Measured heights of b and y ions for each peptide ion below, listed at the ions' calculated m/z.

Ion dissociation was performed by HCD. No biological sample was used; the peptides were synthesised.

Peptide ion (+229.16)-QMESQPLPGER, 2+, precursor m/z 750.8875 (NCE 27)
175.119,958 "y1+"
304.162,41 "y2+"
358.229,999 "b1+"
361.183,62 "y3+"
458.236,814 "y4+"
489.269,330 "b2+"
571.320,62 "y5+"
618.312,608 "b3+"
668.373,608 "y6+"
705.344,237 "b4+"
796.431,103 "y7+"
833.402,803 "b5+"
883.463,463 "y8+"
930.455,72 "b6+"
1012.506,175 "y9+"
1043.539,649 "b7+"
1143.546,309 "y10+"
1326.656,144 "b10+"

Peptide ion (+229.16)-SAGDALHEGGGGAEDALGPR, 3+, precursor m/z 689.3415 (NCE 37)
175.119,60 "y1+"
272.172,30 "y2+"
317.202,30 "b1+"
329.193,50 "y3+"
388.239,30 "b2+"
441.238,230 "b7++"
442.277,20 "y4+"
445.261,20 "b3+"
505.759,140 "b8++"
513.314,350 "y5+"
534.270,70 "b9++"
560.288,529 "b4+"
562.780,40 "b10++"
591.291,30 "b11++"
619.802,50 "b12++"
628.341,70 "y6+"
631.325,749 "b5+"
655.320,30 "b13++"
661.808,130 "y14++"
719.842,20 "b14++"
744.409,999 "b6+"
757.384,50 "y7+"
777.355,80 "b15++"
812.874,30 "b16++"
828.421,40 "y8+"
881.468,20 "b7+"
885.442,60 "y9+"
942.464,90 "y10+"
946.453,10 "b19++"
999.485,140 "y11+"
1056.507,629 "y12+"
1185.549,400 "y13+"
1322.608,50 "y14+"

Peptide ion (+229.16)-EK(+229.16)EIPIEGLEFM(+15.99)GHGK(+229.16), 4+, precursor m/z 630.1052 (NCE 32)
285.682,500 "y3++"
314.192,270 "y4++"
358.739,40 "b2++"
359.213,30 "b1+"
376.276,130 "y1+"
387.710,160 "y5++"
423.260,629 "b3++"
433.297,829 "y2+"
461.244,280 "y6++"
479.802,999 "b4++"
520.608,50 "y12+++"
525.766,60 "y7++"
528.329,80 "b5++"
570.356,210 "y3+"
582.308,30 "y8++"
584.871,260 "b6++"
610.818,90 "y9++"
627.378,460 "y4+"
649.392,300 "b7++"
675.340,100 "y10++"
677.903,629 "b8++"
695.708,80 "b14+++"
714.715,30 "b15+++"
731.882,30 "y11++"
734.445,370 "b9++"
774.413,60 "y5+"
780.408,300 "y12++"
798.966,839 "b10++"
836.950,20 "y13++"
845.513,50 "b3+"
872.500,180 "b11++"
921.481,30 "y6+"
946.018,50 "b12++"
958.597,100 "b4+"
974.529,70 "b13++"
1050.524,20 "y7+"
1168.734,10 "b6+"

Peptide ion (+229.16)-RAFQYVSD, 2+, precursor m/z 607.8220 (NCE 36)
134.045,70 "y1+"
221.077,370 "y2+"
320.145,30 "y3+"
366.721,599 "b4++"
386.271,50 "b1+"
448.253,999 "b5++"
457.308,20 "b2+"
497.787,519 "b6++"
541.303,220 "b7++"
604.377,90 "b3+"
732.435,250 "b4+"
895.499,290 "b5+"
994.567,60 "b6+"

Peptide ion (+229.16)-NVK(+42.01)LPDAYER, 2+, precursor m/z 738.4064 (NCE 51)
175.119,699 "y1+"
304.162,70 "y2+"
344.213,999 "b1+"
443.282,380 "b2+"
467.225,30 "y3+"
538.262,250 "y4+"
613.387,300 "b3+"
726.471,40 "b4+"
750.342,20 "y6+"

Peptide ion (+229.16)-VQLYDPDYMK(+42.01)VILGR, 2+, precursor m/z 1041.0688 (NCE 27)
175.119,20 "y1+"
232.140,30 "y2+"
329.239,200 "b1+"
345.224,30 "y3+"
457.297,130 "b2+"
458.309,60 "y4+"
557.377,20 "y5+"
570.381,160 "b3+"
727.482,20 "y6+"
733.445,140 "b4+"
762.884,90 "b10++"
812.418,30 "b11++"
812.924,30 "y13++"
848.472,999 "b5+"
868.960,20 "b12++"
1021.586,230 "y8+"
1060.551,210 "b7+"
1223.615,20 "b8+"
1233.666,759 "y10+"
1348.693,70 "y11+"
1354.655,20 "b9+"
1511.756,70 "y12+"
1524.761,20 "b10+"
1624.840,40 "y13+"
1736.913,10 "b12+"
1752.899,30 "y14+"